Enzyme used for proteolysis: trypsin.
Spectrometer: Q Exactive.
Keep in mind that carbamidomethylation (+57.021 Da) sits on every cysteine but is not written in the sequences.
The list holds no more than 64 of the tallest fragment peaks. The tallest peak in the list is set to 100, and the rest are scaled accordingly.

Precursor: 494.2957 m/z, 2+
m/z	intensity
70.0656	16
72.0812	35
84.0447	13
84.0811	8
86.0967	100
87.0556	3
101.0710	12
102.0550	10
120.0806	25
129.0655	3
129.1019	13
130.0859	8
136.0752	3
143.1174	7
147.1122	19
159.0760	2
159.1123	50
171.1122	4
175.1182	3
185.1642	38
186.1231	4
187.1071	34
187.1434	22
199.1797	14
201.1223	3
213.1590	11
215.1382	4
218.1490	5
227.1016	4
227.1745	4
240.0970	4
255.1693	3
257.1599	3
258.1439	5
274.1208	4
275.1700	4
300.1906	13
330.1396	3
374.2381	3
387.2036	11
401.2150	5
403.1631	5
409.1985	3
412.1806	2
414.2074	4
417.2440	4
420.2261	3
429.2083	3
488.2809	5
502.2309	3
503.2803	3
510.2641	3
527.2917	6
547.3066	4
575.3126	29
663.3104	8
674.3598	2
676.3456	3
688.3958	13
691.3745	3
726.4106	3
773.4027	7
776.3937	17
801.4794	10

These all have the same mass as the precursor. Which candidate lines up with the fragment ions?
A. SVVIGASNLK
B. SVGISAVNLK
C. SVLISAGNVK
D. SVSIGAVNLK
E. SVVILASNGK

C, sequence SVLISAGNVK. Count the b and y ions that match: 4 for A, 4 for B, 8 for C, 4 for D and 3 for E.

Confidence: 99%
Fragment ions:
y1	147.1122
y4	417.2440
y5	488.2809
y6	575.3126
y7	688.3958
y8	801.4794
b2	187.1071
b3	300.1906
y1-H2O	129.1019
y1-NH3	130.0859
a2	159.1123
internal AG-CO	101.0710
internal AG	129.0655
internal SA	159.0760
internal VL-CO	185.1642
internal LI-CO	199.1797
internal IS	201.1223
internal VL	213.1590
internal LI	227.1745
internal SAGN	330.1396
imm. V	72.0812
imm. K-NH3	84.0811
imm. L/I	86.0967
imm. N	87.0556